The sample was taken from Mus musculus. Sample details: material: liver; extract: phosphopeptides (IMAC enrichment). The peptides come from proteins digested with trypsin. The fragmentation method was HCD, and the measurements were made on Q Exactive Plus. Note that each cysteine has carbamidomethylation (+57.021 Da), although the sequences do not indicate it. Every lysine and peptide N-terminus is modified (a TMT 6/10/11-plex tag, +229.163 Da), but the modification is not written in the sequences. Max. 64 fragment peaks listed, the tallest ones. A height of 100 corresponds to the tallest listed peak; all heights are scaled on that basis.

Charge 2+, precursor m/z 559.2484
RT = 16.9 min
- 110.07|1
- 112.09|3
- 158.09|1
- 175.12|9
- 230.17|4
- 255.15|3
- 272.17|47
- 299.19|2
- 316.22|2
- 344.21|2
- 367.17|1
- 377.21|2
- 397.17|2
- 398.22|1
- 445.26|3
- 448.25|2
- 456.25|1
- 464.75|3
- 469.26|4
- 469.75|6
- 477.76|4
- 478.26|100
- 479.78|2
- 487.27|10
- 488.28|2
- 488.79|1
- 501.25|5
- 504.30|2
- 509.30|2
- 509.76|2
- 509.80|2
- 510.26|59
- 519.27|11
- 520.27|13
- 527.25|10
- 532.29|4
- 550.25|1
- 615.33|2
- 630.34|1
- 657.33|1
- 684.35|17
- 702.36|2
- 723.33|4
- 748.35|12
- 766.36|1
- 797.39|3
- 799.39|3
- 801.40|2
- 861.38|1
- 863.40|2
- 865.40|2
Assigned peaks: y1 175.12, y2 272.17, b1 344.21, b2 445.26, b3 532.29, y1-NH3 158.09, y2-NH3 255.15, b4-CH4SO 615.33, b5-H3PO4 748.35, a1 316.22, a3 504.30, precursor-H3PO4 2+ 510.26, precursor-CH4SO 2+ 527.25, precursor-H2O 2+ 550.25, Imm-R-NH3 112.09, whole tag 230.17
Likeliest peptide: NTSM[+15.9949]S[+79.9663]PR, 98%
Chemical formula: C38[13C]4H74N12[15N]O18PS; Monoisotopic mass: 1116.4838 Da; Share of listed intensity explained: 43%; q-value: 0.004; Protein: Ubiquitin-conjugating enzyme E2 J1 (Ube2j1, Q9JJZ4); Residues: 247-253